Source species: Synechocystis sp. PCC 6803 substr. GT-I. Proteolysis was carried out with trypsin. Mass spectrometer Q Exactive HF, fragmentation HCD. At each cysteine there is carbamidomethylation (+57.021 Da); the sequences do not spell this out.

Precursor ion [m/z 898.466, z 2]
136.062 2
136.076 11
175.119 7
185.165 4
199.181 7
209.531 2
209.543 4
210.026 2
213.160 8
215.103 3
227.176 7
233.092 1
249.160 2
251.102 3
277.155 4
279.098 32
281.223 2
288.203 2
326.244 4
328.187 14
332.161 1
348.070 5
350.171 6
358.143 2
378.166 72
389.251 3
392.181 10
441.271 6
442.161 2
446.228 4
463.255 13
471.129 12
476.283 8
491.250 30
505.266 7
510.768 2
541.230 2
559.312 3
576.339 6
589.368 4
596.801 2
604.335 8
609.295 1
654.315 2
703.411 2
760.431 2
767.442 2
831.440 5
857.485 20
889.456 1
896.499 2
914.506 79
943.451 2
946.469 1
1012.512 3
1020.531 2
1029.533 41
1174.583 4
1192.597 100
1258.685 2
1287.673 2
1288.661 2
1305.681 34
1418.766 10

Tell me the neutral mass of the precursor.
Multiplying (m/z − 1.00728) by 2 gives a neutral mass of 1794.917 Da.

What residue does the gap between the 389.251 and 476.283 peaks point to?
The residue mass of serine (S) is 87.032, which matches the gap of 87.032.

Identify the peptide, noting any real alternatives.
  YDVLIYDGPGNLSTLR (prob. 0.99)

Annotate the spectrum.
m/z 175.119: y1
m/z 288.203: y2
m/z 389.251: y3
m/z 476.283: y4
m/z 589.368: y5
m/z 703.411: y6
m/z 760.431: y7
m/z 857.485: y8
m/z 914.506: y9
m/z 1029.533: y10
m/z 1192.597: y11
m/z 596.801: y11++
m/z 1305.681: y12
m/z 1418.766: y13
m/z 279.098: b2
m/z 378.166: b3
m/z 491.250: b4
m/z 604.335: b5
m/z 896.499: y9-H2O
m/z 1012.512: y10-NH3
m/z 1174.583: y11-H2O
m/z 1287.673: y12-H2O
m/z 1288.661: y12-NH3
m/z 251.102: a2
m/z 350.171: a3
m/z 463.255: a4
m/z 576.339: a5
m/z 889.456: precursor-H2O++
m/z 185.165: internal VL-CO
m/z 199.181: internal LI-CO
m/z 213.160: internal VL
m/z 215.103: internal DV
m/z 227.176: internal LI
m/z 249.160: internal IY-CO
m/z 277.155: internal IY
m/z 326.244: internal VLI
m/z 328.187: internal DVL
m/z 392.181: internal IYD
m/z 441.271: internal DVLI
m/z 505.266: internal LIYD
m/z 136.076: Imm-Y

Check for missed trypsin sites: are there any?
Missed sites: 0.

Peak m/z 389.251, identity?
At m/z 389.251 the ion is y3, which denotes the last 3 residues (TLR), charge 1+.

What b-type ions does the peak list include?
b2, b3, b4 and b5.